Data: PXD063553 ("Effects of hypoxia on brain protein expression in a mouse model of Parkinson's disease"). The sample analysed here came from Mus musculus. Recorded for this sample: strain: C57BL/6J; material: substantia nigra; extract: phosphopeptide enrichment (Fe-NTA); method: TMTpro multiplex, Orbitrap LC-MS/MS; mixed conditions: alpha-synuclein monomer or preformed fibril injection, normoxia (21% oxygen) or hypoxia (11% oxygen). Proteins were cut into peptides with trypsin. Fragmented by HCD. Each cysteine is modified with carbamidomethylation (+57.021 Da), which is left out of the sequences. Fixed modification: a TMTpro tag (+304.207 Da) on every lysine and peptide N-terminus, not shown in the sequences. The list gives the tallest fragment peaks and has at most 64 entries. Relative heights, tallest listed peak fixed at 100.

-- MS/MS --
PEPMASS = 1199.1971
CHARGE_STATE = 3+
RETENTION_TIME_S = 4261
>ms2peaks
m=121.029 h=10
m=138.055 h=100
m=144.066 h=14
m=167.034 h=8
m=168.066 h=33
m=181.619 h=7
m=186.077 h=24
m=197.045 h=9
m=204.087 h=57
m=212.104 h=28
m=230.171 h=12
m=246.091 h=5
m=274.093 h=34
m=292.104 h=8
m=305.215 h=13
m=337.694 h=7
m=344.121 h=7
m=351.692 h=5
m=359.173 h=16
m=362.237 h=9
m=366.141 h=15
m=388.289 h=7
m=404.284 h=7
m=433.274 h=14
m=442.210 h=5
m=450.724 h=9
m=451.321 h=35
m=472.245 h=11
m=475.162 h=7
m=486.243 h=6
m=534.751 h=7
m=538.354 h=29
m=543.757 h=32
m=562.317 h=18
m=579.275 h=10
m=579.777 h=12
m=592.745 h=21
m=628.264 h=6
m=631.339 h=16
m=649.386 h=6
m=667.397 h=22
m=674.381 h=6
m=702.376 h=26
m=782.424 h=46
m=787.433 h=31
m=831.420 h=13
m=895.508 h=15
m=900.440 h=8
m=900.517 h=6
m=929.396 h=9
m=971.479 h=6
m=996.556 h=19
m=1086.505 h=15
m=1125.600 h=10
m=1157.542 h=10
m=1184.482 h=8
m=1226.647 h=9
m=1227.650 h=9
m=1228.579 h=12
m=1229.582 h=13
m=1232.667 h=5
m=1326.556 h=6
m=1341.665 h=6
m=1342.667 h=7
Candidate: GAES(ph)AES(ph)ADAAIMNNDPNFTETIDESK
Confidence in the match: 0.99
Modifications: phosphorylation on S4 and phosphorylation on S7 | Monoisotopic mass: 3594.5607 Da | Precursor error: +2.4 ppm | Share of listed intensity explained: 36% | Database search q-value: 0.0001 | Protein match: Contactin-associated protein-like 2 (Cntnap2, Q9CPW0) | Location: 1301-1327
Identified fragments: 305.22: cleaved tag; 344.12: NND internal; 359.17: PNF internal; 362.24: b1; 433.27: b2; 451.32: y1; 475.16: MNND internal; 538.35: y2; 562.32: b3; 631.34: b4-98; 649.39: y3-18; 667.40: y3; 702.38: b5-98; 782.42: y4; 831.42: b6-98; 895.51: y5; 929.40: b6; 996.56: y6; 1125.60: y7; 1184.48: b9-98; 1226.65: y8; 1227.65: y8 isotope; 1326.56: b11-98